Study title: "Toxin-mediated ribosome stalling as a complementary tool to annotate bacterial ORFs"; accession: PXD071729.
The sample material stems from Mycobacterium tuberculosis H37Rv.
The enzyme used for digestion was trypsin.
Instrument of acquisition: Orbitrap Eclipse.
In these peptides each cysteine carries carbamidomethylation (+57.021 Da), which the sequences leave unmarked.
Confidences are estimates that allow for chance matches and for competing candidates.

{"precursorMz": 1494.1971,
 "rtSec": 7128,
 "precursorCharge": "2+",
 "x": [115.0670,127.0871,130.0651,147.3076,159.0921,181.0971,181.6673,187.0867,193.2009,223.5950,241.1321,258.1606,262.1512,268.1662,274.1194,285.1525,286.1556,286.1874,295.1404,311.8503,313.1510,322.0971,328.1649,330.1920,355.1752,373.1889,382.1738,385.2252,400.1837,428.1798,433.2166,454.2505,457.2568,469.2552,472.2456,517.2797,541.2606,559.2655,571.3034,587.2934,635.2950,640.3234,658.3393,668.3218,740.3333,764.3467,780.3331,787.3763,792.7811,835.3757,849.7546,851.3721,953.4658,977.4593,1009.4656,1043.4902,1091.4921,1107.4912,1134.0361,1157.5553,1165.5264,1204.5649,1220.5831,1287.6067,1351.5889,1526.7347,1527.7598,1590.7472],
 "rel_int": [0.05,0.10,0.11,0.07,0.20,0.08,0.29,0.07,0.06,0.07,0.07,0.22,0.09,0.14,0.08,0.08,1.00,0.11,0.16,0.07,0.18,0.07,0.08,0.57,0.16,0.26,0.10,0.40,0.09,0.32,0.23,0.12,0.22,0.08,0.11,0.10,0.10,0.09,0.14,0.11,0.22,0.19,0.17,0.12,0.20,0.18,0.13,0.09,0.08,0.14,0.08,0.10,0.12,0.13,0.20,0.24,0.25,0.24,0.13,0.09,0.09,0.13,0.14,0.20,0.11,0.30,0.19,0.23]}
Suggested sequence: VWVWSPTNPGASDPAAM[+15.9949]IGQAAEAMGNSR
How sure: 95%
Modifications: oxidation on M17
Formula: C128H195N37O42S2
Matched intensity: 55%
Cleavages seen: 13 of 28
Measured neutral mass: 2986.380 Da
Order taken from the database: V1-W2, P6-N8, P9-D13, P14-M17, G19-A21, A24-M25, G26-N27, S28-R29
Fragment matches: 159.0921 -> imm. W, 258.1606 -> a2, 262.1512 -> y2, 286.1556 -> b2, 295.1404 -> int. PTN-H2O, 313.1510 -> int. PTN, 328.1649 -> int. GQAA, 355.1752 -> int. VWS-H2O, 373.1889 -> int. VWS, 385.2252 -> b3, 400.1837 -> int. SPTN, 428.1798 -> int. PGASD, 433.2166 -> y4, 559.2655 -> int. WVWS, 571.3034 -> b4, 635.2950 -> y6, 640.3234 -> b5-H2O, 658.3393 -> b5, 764.3467 -> y7, 835.3757 -> y8, 953.4658 -> b8-NH3, 977.4593 -> y21-CH4SO^2, 1009.4656 -> y21^2, 1091.4921 -> y11, 1165.5264 -> y24^2, 1204.5649 -> y12, 1287.6067 -> y13-CH4SO, 1526.7347 -> y16-CH4SO, 1590.7472 -> y16